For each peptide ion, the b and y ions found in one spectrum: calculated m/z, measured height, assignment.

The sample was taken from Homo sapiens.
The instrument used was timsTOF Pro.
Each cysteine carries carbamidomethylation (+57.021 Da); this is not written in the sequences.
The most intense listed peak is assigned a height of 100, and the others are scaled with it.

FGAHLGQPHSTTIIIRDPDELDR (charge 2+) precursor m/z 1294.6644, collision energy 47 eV
413.193|100 "b4"
532.273|34 "y4"
647.299|14 "y5"
744.352|17 "y6"
1032.501|86 "b10"

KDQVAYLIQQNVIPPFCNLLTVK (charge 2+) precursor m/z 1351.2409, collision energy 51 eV
347.229|67 "y3"
471.256|21 "b4"
687.440|85 "y6"
818.441|38 "b7"
931.525|100 "b8"
1187.642|52 "b10"
1188.645|71 "y10"
1400.753|80 "b12"
1514.840|36 "y13"

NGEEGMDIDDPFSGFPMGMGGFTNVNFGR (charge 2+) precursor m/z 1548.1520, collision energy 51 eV
379.209|98 "y3"
493.252|100 "y4"
618.219|18 "b6"
846.330|56 "b8"
961.357|60 "b9"
1076.384|18 "b10"

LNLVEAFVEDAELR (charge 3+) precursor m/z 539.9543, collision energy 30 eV
228.134|24 "b2"
288.203|69 "y2"
341.218|32 "b3"
417.246|100 "y3"
488.283|31 "y4"
569.329|16 "b5"
603.310|83 "y5"
640.366|32 "b6"
732.352|70 "y6"
787.435|8 "b7"
831.421|26 "y7"
1178.569|14 "y10"
1277.637|7 "y11"

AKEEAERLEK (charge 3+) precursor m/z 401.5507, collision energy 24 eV
200.139|56 "b2"
329.182|37 "b3"
337.695|51 "y5++"
373.214|38 "y6++"
389.239|11 "y3"
437.735|52 "y7++"
502.256|100 "y8++"
545.341|23 "y4"
566.304|19 "y9++"
674.383|48 "y5"
745.420|37 "y6"
874.463|58 "y7"
1003.505|19 "y8"

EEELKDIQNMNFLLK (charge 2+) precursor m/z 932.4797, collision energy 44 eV
259.092|49 "b2"
260.197|58 "y2"
373.281|67 "y3"
388.135|100 "b3"
501.219|71 "b4"
520.349|100 "y4"
634.392|49 "y5"
744.341|40 "b6"
765.433|96 "y6"
857.425|62 "b7"
879.476|95 "y7"
985.484|51 "b8"
1007.534|80 "y8"
1120.618|53 "y9"
1235.645|49 "y10"
1363.740|18 "y11"

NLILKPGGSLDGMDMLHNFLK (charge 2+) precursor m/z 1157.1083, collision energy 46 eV
228.134|100 "b2"
341.218|63 "b3"
454.302|14 "b4"
521.308|73 "y4"
582.397|47 "b5"
658.367|15 "y5"
736.472|38 "b7"
1017.519|60 "y8"
1108.636|74 "b11"
1148.559|64 "y9"
1205.581|15 "y10"

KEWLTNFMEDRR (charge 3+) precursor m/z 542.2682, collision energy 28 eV
331.220|43 "y2"
427.203|19 "y6++"
446.247|36 "y3"
460.237|56 "b7++"
484.224|82 "y7++"
525.758|100 "b8++"
534.748|46 "y8++"
557.308|66 "b4"
591.290|47 "y9++"
647.792|9 "b10++"
684.330|66 "y10++"
748.851|55 "y11++"
1068.489|58 "y8"

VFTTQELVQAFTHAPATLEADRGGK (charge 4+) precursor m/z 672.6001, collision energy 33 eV
209.132|41 "y4++"
247.144|62 "b2"
348.192|38 "b3"
366.685|36 "y7++"
417.257|41 "y4"
423.227|44 "y8++"
532.284|17 "y5"
557.796|41 "y11++"
593.315|32 "y12++"
603.321|77 "y6"
661.844|60 "y13++"
706.341|20 "b6"
712.368|26 "y14++"
732.363|100 "y7"
785.902|44 "y15++"
819.425|17 "b7"
821.421|10 "y16++"
845.448|17 "y8"
871.449|9 "b16++"
885.450|30 "y17++"
918.493|35 "b8"
934.984|17 "y18++"
946.495|26 "y9"
991.526|57 "y19++"
1056.048|69 "y20++"
1114.585|32 "y11"
1120.077|50 "y21++"
1170.601|37 "y22++"
1322.681|25 "y13"
1423.729|9 "y14"

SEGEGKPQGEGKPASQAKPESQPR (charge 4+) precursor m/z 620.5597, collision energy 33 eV
217.082|19 "b2"
272.172|30 "y2"
274.103|16 "b3"
357.182|36 "y6++"
400.230|12 "y3"
487.262|21 "y4"
564.294|27 "y10++"
588.262|11 "b6"
599.812|23 "y11++"
616.305|24 "y5"
648.339|27 "y12++"
685.315|9 "b7"
713.358|100 "y6"
813.374|5 "b8"
819.890|21 "b17++"
833.929|21 "y16++"
841.453|13 "y7"
870.395|24 "b9"
883.937|18 "b18++"
912.490|18 "y8"
946.485|38 "y18++"
1040.548|21 "y9"
1056.459|4 "b11"
1127.580|10 "y10"
1198.617|5 "y11"
1295.670|10 "y12"